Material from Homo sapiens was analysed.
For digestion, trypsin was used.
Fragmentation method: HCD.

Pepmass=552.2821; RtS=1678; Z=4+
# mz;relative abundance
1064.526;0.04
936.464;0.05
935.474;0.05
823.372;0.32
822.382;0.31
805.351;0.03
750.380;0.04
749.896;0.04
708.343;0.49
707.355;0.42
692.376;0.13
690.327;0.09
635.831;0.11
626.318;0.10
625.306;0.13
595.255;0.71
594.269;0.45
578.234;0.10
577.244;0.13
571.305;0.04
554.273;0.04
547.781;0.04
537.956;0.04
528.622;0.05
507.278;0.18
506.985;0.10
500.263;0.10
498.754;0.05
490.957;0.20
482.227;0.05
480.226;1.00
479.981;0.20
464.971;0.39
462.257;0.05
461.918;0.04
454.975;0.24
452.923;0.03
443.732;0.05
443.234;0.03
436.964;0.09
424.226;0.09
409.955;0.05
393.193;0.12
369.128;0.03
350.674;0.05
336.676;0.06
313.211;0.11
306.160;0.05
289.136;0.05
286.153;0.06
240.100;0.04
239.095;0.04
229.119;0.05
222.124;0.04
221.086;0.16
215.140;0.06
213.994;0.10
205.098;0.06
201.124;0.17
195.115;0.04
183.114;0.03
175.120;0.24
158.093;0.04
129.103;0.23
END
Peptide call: RREEEGKKQELDLNSSMR as its M+1 isotope, probability 70%; alternatively RREEEGKKQELDLN(+0.98)SSMR, probability 20%
Protein's organism: Homo sapiens | Neutral mass: 2205.099 Da (M+1 peak)
Fragment matches under the best match: 158.093 -> y1-NH3+, 175.120 -> y1+, 201.124 -> internal-LD-CO, 229.119 -> internal-LD, 286.153 -> b4++, 289.136 -> y2-NH3+, 306.160 -> y2+, 313.211 -> b2+, 350.674 -> b5++, 393.193 -> y3+, 424.226 -> b10+++, 443.234 -> b7++, 443.732 -> b7++ iso1, 461.918 -> b11+++, 462.257 -> b11+++ iso1, 480.226 -> y4+, 500.263 -> b12+++, 507.278 -> b8++, 537.956 -> b13+++, 547.781 -> prec-NH3++++, 554.273 -> b4-NH3+, 571.305 -> b4+, 577.244 -> y5-NH3+, 594.269 -> y5+, 635.831 -> b10++, 690.327 -> y6-NH3+, 692.376 -> b11++, 707.355 -> y6+, 749.896 -> b12++, 805.351 -> y7-NH3+, 822.382 -> y7+, 935.474 -> y8+